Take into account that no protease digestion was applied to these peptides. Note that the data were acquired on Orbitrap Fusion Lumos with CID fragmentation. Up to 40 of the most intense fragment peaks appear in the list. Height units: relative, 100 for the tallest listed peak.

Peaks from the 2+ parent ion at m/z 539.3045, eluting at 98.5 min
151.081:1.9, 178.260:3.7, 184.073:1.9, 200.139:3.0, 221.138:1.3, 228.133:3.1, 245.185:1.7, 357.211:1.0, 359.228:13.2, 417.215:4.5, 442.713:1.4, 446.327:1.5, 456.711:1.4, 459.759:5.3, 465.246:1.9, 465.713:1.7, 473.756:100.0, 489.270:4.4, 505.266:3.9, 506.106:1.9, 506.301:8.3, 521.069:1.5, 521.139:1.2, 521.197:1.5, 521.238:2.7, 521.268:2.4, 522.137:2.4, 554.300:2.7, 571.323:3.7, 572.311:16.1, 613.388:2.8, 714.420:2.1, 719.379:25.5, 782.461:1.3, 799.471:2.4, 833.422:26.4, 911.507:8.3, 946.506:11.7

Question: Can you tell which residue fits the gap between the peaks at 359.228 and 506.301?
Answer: That is a gap of 147.073, so it matches phenylalanine (F) (residue mass 147.068).

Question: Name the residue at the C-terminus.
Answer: L/I, that is, leucine or isoleucine.

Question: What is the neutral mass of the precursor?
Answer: That works out to 1076.594 Da: (m/z − 1.00728) × 2.

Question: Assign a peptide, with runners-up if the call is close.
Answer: {"IM[+15.9949]PTIFNLI": "high, 99%"}

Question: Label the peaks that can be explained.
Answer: 245.185 [y2+], 359.228 [y3+], 489.270 [y4-NH3+], 506.301 [y4+], 554.300 [b5-H2O+], 572.311 [b5+], 719.379 [b6+], 799.471 [y7-H2O+], 833.422 [b7+], 946.506 [b8+]

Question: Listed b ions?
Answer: b5, b6, b7 and b8.

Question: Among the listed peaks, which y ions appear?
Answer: y2, y3 and y4.

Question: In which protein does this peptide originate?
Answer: CLIP-associating protein 1 (CLASP1, Q7Z460), residues 410 to 418.